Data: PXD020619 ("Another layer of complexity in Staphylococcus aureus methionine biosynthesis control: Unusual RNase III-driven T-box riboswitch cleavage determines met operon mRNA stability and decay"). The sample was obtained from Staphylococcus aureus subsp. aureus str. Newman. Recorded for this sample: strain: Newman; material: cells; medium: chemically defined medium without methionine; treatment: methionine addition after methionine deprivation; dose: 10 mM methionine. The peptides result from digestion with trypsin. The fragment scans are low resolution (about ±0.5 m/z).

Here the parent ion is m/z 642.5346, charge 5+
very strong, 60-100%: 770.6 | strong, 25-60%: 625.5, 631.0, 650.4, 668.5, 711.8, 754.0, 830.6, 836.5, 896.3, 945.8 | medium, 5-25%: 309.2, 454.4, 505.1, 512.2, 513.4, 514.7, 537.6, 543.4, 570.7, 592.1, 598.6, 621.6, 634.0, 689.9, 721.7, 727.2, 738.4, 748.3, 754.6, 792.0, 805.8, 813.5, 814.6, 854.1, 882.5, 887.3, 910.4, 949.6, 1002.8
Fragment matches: y8 at 836.5; b18^2 at 945.8; b18^3 at 631.0; b20^3 at 711.8; b19^3 at 668.5; b17^2 at 896.3; y6 at 650.4; b16-H2O^2 at 805.8; y7 or b14^2 at 721.7; b24^3 at 854.1; y9 at 949.6; y4 at 454.4
Assignment: GIFLTHGHEHAIGAVSYVLEQLDAPVYGSK
Posterior probability: 90%
Could also be: none close
Mods: none; Elemental formula: C147H222N38O43; Monoisotopic mass: 3207.6353 Da; Matched intensity: 40%; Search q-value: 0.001; Observed mass: 3207.637 Da; Order not fixed by the main ion series: G1-Y17, D23-A24, P25-V26, Y27-K30